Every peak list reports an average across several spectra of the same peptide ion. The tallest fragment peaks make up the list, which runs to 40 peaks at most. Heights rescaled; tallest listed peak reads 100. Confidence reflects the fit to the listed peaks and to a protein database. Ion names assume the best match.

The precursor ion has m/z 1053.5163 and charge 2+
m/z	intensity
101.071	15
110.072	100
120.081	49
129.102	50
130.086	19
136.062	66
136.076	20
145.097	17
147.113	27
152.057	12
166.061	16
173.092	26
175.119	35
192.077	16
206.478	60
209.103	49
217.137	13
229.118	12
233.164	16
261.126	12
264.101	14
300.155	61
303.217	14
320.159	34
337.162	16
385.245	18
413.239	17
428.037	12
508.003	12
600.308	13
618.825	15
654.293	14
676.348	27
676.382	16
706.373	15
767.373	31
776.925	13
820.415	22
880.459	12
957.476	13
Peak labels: 101.071 -> Q immonium, 110.072 -> H immonium, 175.119 -> y(1), 209.103 -> b(2), 337.162 -> b(3), 706.373 -> y(6), 776.925 -> y(15) 2+, 820.415 -> y(7), 957.476 -> y(8)
First choice: AHQH[Phospho]GIAAVALHNSHHIGR
Chance of being right: 0.90
Formula: C87H137N34O26P
Calculated mass: 2105.0181 Da
Explained intensity: 27%
Backbone bonds with an ion: 7 of 18
Protein match: Hydroxycarboxylate dehydrogenase B (hcxB, P30178)
Species: Escherichia coli
Residues the ladder does not order: A1-H2, G5-L11, S14-G18

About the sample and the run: Organism(s): Escherichia coli. The data were collected using HCD fragmentation.